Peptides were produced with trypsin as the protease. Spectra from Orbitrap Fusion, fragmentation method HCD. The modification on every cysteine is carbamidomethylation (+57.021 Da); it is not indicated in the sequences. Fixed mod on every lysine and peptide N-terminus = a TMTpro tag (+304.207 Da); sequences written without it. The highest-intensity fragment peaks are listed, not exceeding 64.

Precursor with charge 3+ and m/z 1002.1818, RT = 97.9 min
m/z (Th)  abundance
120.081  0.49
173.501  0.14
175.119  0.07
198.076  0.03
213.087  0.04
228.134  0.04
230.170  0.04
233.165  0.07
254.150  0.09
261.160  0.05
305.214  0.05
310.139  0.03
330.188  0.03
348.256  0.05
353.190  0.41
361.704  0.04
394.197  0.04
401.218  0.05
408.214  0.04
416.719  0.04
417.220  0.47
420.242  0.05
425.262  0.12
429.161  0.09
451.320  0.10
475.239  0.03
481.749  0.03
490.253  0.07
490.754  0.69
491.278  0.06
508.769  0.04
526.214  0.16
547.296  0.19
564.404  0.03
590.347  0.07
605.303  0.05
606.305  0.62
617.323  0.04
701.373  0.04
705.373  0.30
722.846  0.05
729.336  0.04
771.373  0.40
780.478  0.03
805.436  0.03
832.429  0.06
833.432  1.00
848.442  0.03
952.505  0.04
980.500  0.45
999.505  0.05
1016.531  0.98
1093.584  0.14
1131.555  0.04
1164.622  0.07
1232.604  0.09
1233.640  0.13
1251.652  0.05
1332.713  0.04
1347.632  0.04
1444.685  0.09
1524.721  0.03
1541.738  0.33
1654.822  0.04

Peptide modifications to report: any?
Nope.

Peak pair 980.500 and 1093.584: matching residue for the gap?
The spacing of 113.084 matches leucine or isoleucine (L/I), whose residue mass is 113.084.

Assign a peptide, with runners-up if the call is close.
DADVQFLASVLPPDTDPAFFEHLR
Reliability: secure

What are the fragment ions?
| m/z | ion |
|---|---|
| 120.08 | imm. F |
| 175.12 | y_1 |
| 213.09 | internal PD |
| 228.13 | internal VQ |
| 233.17 | internal FL-CO |
| 261.16 | internal FL |
| 305.21 | cleaved tag |
| 310.14 | internal PPD |
| 420.24 | b_1 |
| 425.26 | y_3 |
| 429.16 | internal PDTD |
| 491.28 | b_2 |
| 508.77 | y_8++ |
| 526.21 | internal PPDTD |
| 606.31 | b_3 |
| 701.37 | y_5 |
| 705.37 | b_4 |
| 722.85 | y_12++ |
| 729.34 | internal PAFFEH |
| 771.37 | y_13++ |
| 805.44 | a_5 |
| 833.43 | b_5 |
| 848.44 | y_6 |
| 952.51 | a_6 |
| 980.50 | b_6 |
| 999.51 | y_8-NH3 |
| 1016.53 | y_8 |
| 1093.58 | b_7 |
| 1131.56 | y_9 |
| 1164.62 | b_8 |
| 1232.60 | y_10 |
| 1233.64 | b_9-H2O |
| 1251.65 | b_9 |
| 1332.71 | b_10-H2O |
| 1347.63 | y_11 |
| 1444.69 | y_12 |
| 1524.72 | y_13-NH3 |
| 1541.74 | y_13 |
| 1654.82 | y_14 |

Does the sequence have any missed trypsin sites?
No missed cleavages.

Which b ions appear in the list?
b1, b2, b3, b4, b5, b6, b7, b8 and b9.

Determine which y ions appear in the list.
y1, y3, y5, y6, y8, y9, y10, y11, y12, y13 and y14.